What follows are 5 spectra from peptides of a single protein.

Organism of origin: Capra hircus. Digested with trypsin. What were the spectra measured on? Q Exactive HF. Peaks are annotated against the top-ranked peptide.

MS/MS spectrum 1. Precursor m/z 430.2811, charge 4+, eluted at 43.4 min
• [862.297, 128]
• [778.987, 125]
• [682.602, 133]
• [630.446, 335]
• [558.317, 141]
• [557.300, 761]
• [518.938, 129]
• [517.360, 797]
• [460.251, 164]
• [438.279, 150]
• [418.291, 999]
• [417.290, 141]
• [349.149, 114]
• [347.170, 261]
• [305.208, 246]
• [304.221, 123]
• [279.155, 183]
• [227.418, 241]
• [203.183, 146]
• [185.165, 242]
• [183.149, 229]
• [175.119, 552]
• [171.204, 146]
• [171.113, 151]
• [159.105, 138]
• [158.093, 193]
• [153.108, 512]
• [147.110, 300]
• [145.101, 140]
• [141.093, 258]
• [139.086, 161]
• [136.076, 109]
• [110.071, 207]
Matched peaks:
- 158.093: y1-NH3
- 171.113: internal LG
- 175.119: y1
- 279.155: y5 2+
- 347.170: y3
- 418.291: b1
- 460.251: y4
- 517.360: b2
- 557.300: y5
- 630.446: b3
Best candidate: [iTRAQ8plex]-LVLVK[iTRAQ8plex]PLGDR (prob. 0.99)

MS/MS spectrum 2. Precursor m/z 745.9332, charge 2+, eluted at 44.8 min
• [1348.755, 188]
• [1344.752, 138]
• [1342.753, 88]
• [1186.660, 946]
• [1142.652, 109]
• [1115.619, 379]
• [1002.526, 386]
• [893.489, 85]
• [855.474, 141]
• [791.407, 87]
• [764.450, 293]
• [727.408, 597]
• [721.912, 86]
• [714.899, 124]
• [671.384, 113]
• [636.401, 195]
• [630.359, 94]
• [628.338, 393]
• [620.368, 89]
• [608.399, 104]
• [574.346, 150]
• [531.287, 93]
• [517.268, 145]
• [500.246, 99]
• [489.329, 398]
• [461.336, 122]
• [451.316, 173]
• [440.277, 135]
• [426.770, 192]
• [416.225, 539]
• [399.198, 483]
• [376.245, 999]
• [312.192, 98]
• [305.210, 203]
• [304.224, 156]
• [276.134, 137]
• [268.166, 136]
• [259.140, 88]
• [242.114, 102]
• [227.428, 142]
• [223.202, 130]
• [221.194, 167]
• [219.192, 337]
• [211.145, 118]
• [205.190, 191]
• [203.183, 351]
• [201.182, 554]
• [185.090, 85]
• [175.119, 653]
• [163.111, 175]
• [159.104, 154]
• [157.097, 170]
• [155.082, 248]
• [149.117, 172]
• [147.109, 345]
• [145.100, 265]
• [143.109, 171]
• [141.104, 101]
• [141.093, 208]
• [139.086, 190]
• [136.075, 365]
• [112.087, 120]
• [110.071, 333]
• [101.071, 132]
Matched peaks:
- 101.071: imm(Q)
- 112.087: imm(R-NH3)
- 175.119: y1
- 242.114: internal PGS
- 259.140: y5 2+
- 305.210: cleaved tag
- 312.192: internal PLT
- 376.245: b1
- 399.198: y4-NH3
- 416.225: y4
- 461.336: a2
- 489.329: b2
- 500.246: y5-NH3
- 517.268: y5
- 608.399: a3
- 630.359: y6
- 636.401: b3
- 727.408: y7
- 764.450: b4
- 855.474: y8
- 1002.526: y9
- 1115.619: y10
Best candidate: [iTRAQ8plex]-ALFQPLTPGSR (prob. 0.99)

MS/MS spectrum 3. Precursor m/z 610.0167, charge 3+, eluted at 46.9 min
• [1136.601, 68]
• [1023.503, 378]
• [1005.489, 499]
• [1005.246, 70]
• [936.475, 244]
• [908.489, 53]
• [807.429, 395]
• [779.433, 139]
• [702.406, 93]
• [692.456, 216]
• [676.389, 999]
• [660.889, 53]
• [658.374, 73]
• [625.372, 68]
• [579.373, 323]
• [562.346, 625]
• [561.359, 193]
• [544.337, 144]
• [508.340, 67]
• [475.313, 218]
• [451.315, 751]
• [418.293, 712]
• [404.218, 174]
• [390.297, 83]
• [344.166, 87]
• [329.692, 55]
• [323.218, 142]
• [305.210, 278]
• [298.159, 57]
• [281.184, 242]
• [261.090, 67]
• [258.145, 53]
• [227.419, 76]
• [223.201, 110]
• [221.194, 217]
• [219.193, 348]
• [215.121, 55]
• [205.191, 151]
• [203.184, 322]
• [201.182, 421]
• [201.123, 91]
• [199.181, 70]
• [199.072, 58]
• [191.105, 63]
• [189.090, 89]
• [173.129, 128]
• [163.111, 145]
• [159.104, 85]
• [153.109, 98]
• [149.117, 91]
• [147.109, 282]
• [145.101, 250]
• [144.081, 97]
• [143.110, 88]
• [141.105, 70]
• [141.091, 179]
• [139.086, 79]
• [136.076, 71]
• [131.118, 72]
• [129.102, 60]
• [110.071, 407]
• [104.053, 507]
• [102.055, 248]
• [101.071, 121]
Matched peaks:
- 101.071: imm(Q)
- 102.055: imm(E)
- 104.053: imm(M)
- 173.129: internal SL-CO
- 201.123: internal SL
- 261.090: internal ME
- 305.210: cleaved tag
- 390.297: a1
- 418.293: b1
- 451.315: y1
- 475.313: b2
- 544.337: b3-H2O
- 561.359: y2-H2O
- 562.346: b3
- 579.373: y2
- 658.374: b4-H2O
- 676.389: b4
- 692.456: y3
- 779.433: a5
- 807.429: b5
- 936.475: b6
- 1005.489: b7-H2O
- 1023.503: b7
Best candidate: [iTRAQ8plex]-IGSNMESLLQK[iTRAQ8plex] (prob. 0.99)

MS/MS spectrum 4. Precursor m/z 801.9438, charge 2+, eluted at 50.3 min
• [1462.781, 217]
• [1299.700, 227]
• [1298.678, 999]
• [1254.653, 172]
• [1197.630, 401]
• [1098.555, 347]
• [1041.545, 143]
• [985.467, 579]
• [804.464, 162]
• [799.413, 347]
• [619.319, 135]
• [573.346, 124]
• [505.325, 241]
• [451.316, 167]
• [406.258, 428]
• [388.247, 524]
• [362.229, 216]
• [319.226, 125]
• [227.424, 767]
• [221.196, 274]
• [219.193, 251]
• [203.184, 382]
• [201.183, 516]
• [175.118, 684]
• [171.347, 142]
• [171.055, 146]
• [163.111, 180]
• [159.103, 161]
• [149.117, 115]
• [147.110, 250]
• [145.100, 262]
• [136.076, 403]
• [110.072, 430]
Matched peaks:
- 136.076: imm(Y)
- 175.118: y1
- 406.258: b1
- 505.325: b2
- 619.319: y5-NH3
- 799.413: y6
- 804.464: b5
- 985.467: y8
- 1098.555: y9
- 1197.630: y10
Best candidate: [iTRAQ8plex]-TVLGEYNLFSR (prob. 0.99)

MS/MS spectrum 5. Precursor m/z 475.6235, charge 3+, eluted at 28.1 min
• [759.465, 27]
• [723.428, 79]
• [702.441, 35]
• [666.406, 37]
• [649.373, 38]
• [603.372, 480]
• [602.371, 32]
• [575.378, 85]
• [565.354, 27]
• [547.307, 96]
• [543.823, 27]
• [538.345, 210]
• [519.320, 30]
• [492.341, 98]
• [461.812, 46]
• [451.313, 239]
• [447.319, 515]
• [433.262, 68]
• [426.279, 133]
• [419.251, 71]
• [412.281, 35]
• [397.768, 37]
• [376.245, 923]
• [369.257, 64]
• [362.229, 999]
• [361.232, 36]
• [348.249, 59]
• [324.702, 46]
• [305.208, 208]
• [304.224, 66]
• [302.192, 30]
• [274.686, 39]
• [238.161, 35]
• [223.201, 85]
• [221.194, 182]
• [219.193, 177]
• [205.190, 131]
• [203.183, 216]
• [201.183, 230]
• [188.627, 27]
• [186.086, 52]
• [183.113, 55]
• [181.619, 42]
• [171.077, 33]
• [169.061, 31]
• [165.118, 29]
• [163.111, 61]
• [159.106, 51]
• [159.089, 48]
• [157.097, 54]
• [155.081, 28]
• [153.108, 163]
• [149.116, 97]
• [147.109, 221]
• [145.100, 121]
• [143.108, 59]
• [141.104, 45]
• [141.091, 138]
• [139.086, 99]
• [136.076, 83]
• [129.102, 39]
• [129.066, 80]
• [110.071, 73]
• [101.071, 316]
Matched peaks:
- 101.071: imm(Q)
- 324.702: y3-H2O 2+
- 362.229: b1
- 447.319: a2
- 451.313: y1
- 538.345: y2
- 575.378: a3
- 603.372: b3
- 649.373: y3-NH3
- 666.406: y3
- 702.441: b4
- 723.428: y4
- 759.465: b5
Best candidate: [iTRAQ8plex]-GLQVGQSK[iTRAQ8plex] (prob. 0.99)

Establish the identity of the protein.
Transcription activation suppressor (TASOR, A0A452F7L9).